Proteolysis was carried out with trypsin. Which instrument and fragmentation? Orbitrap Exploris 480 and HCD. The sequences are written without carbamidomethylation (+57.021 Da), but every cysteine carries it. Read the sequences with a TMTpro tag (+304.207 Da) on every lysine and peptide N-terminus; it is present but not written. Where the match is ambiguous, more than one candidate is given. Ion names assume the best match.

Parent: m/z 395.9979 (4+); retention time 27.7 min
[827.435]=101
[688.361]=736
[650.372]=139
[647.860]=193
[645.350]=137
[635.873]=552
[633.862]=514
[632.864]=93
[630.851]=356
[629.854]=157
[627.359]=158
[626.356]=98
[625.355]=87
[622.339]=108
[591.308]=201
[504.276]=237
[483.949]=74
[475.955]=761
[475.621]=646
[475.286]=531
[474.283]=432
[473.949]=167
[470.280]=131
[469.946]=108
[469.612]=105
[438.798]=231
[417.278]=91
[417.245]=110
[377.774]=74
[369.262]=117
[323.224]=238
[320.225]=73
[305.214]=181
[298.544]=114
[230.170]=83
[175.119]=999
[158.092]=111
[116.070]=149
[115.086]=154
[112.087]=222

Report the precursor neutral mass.
1579.962 Da, obtained as 4 × (m/z − 1.00728).

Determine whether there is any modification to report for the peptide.
No.

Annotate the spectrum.
175.119: y1, 688.361: y6, 504.276: y4, 438.798: b2-NH3^2, 112.087: immonium R-NH3, 591.308: y5, 305.214: intact tag, 369.262: b1^2, 298.544: b2^3, 158.092: y1-NH3, 417.245: y3, 827.435: y7-NH3

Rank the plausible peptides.
KRPSSLER
P(correct): 0.99

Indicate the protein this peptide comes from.
Filaggrin (FLG, P20930), residues 123 to 130.